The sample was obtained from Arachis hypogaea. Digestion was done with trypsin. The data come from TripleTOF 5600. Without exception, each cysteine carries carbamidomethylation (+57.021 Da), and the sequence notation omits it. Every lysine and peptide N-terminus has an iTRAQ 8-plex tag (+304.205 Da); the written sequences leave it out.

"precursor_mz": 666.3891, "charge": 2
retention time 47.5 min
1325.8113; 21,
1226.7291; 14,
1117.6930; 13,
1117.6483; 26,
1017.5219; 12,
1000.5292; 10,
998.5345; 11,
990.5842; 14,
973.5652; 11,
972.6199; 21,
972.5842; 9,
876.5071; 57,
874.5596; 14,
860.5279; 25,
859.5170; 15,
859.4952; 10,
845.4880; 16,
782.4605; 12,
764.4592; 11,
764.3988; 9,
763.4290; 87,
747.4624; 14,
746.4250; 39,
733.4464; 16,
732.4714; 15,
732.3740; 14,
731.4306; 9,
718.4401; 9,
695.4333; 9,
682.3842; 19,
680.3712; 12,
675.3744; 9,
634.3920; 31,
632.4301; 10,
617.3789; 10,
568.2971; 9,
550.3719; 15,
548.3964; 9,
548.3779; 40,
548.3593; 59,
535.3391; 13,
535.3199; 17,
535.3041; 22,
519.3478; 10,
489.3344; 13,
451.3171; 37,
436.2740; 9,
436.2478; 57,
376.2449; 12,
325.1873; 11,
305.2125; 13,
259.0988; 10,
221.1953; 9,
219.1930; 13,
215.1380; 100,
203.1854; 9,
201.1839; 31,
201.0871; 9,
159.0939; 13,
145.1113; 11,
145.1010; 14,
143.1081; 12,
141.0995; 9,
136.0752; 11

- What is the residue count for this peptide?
  Peptide length = 9 residues.

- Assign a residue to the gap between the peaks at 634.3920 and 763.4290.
  That is a gap of 129.0370, so it matches glutamate (E) (residue mass 129.0426).

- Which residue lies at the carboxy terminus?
  Valine, written V.

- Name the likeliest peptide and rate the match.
  * MVVELIQPV (0.99)

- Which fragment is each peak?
  - 215.1380: y2
- 436.2478: b1
- 535.3199: b2
- 634.3920: b3
- 763.4290: b4
- 876.5071: b5
- 1117.6483: b7
- 325.1873: y3-H2O
- 305.2125: whole tag